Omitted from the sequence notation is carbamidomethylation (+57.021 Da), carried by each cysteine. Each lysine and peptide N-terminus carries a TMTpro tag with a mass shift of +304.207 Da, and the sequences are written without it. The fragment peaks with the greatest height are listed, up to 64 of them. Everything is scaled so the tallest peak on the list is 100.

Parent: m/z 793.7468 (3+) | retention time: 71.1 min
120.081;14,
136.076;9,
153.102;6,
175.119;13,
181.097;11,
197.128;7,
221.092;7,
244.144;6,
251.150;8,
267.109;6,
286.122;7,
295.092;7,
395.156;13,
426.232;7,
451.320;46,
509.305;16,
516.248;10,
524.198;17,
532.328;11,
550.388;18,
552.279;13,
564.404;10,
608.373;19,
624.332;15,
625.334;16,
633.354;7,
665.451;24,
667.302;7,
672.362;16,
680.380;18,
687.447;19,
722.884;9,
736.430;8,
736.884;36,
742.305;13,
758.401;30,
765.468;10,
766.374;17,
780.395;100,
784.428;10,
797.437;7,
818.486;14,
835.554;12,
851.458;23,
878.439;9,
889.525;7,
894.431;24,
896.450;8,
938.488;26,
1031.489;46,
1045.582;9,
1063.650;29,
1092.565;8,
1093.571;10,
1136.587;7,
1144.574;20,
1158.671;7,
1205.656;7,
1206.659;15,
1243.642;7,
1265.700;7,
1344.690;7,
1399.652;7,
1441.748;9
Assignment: GFVQDSPTVIHQVDETFR [0.99]
Modified residues: only the fixed ones; Molecular formula: C100[13C]7H164N26[15N]2O33; Calculated mass: 2378.2191 Da; Precursor mass error: -0.2 ppm; Explained intensity: 30%; Backbone bonds with an ion: 14 of 17; Protein: Protein OSCP1 (Oscp1, Q8BHW2); Location: 124-141; Species: Mus musculus; Measured neutral mass: 2378.219 Da; Order not shown by the fragments: G1-F2, E15-F17
Marked peaks: Imm-F (120.08) | y1 (175.12) | b2 (509.31) | y8++ (516.25) | y4 (552.28) | b3 (608.37) | y5 (667.30) | b4 (736.43) | y6 (766.37) | b5 (851.46) | y7 (894.43) | b6 (938.49) | y8 (1031.49) | b8 (1136.59) | y9 (1144.57) | y10 (1243.64) | y11 (1344.69) | y12 (1441.75)

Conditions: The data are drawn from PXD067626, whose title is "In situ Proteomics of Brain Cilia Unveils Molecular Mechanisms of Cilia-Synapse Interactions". The sample was sourced from Mus musculus. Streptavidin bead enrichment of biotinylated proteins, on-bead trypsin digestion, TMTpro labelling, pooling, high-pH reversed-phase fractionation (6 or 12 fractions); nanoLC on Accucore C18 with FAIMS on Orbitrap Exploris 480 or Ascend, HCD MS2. Sample conditions: extract: streptavidin-enriched biotinylated proteins; fraction: fraction 4. Digestion of the proteins employed trypsin. MS2 fragmentation method: HCD.